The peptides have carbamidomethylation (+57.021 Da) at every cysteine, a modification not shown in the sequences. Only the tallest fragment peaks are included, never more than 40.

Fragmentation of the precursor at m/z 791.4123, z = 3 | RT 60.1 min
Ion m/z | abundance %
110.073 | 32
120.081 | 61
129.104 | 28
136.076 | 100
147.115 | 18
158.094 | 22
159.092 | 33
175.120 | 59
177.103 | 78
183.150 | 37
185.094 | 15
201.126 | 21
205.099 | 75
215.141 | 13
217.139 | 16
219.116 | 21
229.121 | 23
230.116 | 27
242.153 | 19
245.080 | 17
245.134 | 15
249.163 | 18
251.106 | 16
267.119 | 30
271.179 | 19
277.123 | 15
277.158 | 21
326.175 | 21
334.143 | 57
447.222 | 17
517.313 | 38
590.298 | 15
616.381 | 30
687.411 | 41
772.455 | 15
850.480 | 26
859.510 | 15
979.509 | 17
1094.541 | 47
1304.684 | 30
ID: GFEVLYMLDPIDEYAVTQLR
Posterior probability: 0.98
Lower-ranked matches: none
Cleavages seen: 10 of 19 | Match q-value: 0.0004 | Order not shown by the fragments: G1-F2, V4-D9, P10-I11, T17-L19
Annotation:
- 175.120: y1
- 517.313: y4
- 616.381: y5
- 687.411: y6
- 850.480: y7
- 979.509: y8
- 1094.541: y9
- 1304.684: y11
- 205.099: b2
- 334.143: b3
- 158.094: y1-NH3
- 271.179: y2-NH3
- 177.103: a2
- 201.126: int VT
- 217.139: int ML-CO
- 229.121: int EV
- 230.116: int TQ
- 242.153: int QL
- 245.080: int DE
- 245.134: int ML
- 277.158: int LY
- 326.175: int LDP
- 120.081: immonium F
- 136.076: immonium Y

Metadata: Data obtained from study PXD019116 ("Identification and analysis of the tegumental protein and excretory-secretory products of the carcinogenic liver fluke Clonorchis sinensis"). Species in the dataset: Rattus norvegicus and Clonorchis sinensis. The proteins were cleaved with trypsin. Run on LTQ Orbitrap Elite.